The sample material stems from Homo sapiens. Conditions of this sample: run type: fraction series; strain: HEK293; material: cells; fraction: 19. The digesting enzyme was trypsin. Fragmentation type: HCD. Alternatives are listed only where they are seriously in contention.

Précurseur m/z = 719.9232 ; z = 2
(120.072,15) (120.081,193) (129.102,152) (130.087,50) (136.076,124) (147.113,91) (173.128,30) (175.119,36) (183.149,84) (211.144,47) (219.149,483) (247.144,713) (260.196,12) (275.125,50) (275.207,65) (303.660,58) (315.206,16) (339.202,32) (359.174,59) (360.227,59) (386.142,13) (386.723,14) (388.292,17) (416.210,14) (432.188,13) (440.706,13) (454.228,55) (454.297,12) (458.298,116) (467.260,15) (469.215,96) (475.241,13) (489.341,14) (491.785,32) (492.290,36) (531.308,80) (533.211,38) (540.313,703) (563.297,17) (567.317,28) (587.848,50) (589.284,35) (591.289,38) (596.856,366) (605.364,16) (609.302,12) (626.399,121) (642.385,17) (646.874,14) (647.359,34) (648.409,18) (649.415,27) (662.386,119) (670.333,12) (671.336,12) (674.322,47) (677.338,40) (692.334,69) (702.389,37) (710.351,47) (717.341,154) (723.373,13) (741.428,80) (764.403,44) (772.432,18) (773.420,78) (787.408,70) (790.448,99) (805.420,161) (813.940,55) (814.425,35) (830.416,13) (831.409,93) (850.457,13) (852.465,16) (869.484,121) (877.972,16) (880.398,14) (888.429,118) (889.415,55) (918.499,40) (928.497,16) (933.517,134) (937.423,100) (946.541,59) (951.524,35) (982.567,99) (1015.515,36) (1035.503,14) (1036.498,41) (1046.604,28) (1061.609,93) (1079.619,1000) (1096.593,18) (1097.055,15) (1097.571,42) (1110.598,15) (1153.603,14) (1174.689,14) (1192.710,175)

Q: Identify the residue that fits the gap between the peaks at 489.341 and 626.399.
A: The difference is 137.058, which corresponds to histidine (H), residue mass 137.059.

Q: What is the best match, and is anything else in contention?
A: {"FVLPLQDHTIKK": 0.99}

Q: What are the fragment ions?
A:
y1: 147.113
y2: 275.207
y3: 388.292
y4: 489.341
y5: 626.399
y6: 741.428
y7: 869.484
y8: 982.567
y8^2: 491.785
y9: 1079.619
y9^2: 540.313
y10: 1192.710
y10^2: 596.856
b2: 247.144
b3: 360.227
b11^2: 646.874
y1-H2O: 129.102
y1-NH3: 130.087
y7-NH3: 852.465
y9-H2O: 1061.609
y9-H2O^2: 531.308
y10-H2O: 1174.689
y10-H2O^2: 587.848
a2: 219.149
int(LP-CO): 183.149
int(LP): 211.144
int(PLQ): 339.202
int(PLQD): 454.228
int(PLQDH): 591.289
int(PLQDHT): 692.334
immonium F: 120.081
y8^2 13C: 492.290

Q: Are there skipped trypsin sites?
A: After K11; 1 in total.

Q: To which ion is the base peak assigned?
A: m/z 1079.619 is y9: the last 9 residues (PLQDHTIKK), charge 1+.